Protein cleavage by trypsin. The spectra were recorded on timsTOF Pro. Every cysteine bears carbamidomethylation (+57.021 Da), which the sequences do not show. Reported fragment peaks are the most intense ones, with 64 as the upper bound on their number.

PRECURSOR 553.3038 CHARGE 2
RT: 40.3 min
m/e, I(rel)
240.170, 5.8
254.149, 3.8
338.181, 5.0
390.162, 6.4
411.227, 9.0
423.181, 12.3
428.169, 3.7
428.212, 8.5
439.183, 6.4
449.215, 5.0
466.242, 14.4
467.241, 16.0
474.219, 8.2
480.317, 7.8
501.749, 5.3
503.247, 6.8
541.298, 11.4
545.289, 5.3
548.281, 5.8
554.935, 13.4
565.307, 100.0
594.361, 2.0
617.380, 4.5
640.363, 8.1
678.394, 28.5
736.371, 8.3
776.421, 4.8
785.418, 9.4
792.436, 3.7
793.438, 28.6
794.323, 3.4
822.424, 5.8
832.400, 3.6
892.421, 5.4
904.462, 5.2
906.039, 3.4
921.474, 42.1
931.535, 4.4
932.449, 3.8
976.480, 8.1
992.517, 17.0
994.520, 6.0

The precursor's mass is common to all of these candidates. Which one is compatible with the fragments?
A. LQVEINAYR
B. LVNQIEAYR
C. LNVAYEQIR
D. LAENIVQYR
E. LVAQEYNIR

It's D: LAENIVQYR. b and y ions matched in the spectrum: 2 for A, 2 for B, 1 for C, 10 for D and 4 for E.

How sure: 0.99
Matched peaks: 565.307 y4; 921.474 y7; 678.394 y5; 992.517 y8; 466.242 y3; 541.298 b5; 428.212 b4; 640.363 b6; 548.281 y4-NH3; 904.462 y7-NH3; 338.181 y2; 449.215 y3-NH3; 792.436 y6